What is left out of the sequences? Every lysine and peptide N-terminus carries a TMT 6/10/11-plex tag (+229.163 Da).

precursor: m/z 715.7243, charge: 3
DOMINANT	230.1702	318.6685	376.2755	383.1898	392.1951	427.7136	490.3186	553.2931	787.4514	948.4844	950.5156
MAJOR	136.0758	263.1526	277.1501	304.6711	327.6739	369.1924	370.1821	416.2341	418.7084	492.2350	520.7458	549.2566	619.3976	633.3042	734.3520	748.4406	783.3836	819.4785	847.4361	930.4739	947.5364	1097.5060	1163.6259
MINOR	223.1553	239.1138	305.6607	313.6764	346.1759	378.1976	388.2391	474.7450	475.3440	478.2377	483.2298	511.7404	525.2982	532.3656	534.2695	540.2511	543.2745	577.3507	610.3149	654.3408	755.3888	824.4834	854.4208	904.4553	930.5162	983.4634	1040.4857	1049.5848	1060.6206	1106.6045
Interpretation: SSNDTITHIQAESGVK [99%]
Elemental formula: C85[13C]8H155N23[15N]2O32
Monoisotopic mass: 2144.1479 Da
Explained intensity: 31%
Protein: EG:EG0003.2 protein (Fbgn0014870;psi protein) (Psi, O96828)
Stretches of unproven order: S1-D4
Annotation:
* 376.2755 = y1
* 475.3440 = y2
* 532.3656 = y3
* 619.3976 = y4
* 748.4406 = y5
* 819.4785 = y6
* 947.5364 = y7
* 1060.6206 = y8
* 633.3042 = b4
* 734.3520 = b5
* 847.4361 = b6
* 948.4844 = b7
* 543.2745 = b8(2+)
* 930.5162 = y7-NH3
* 930.4739 = b7-H2O
* 534.2695 = b8-H2O(2+)
* 230.1702 = intact tag

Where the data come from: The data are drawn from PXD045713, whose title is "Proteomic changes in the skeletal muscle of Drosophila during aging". Biological source: Drosophila melanogaster. Experimental condition: run type: fraction series; strain: w1118; material: thorax (skeletal muscle), male; mixed conditions: age 1 week and 8 weeks; fraction: 8. Cleavage enzyme: trypsin. MS2 spectra: HCD, acquired on Orbitrap Fusion.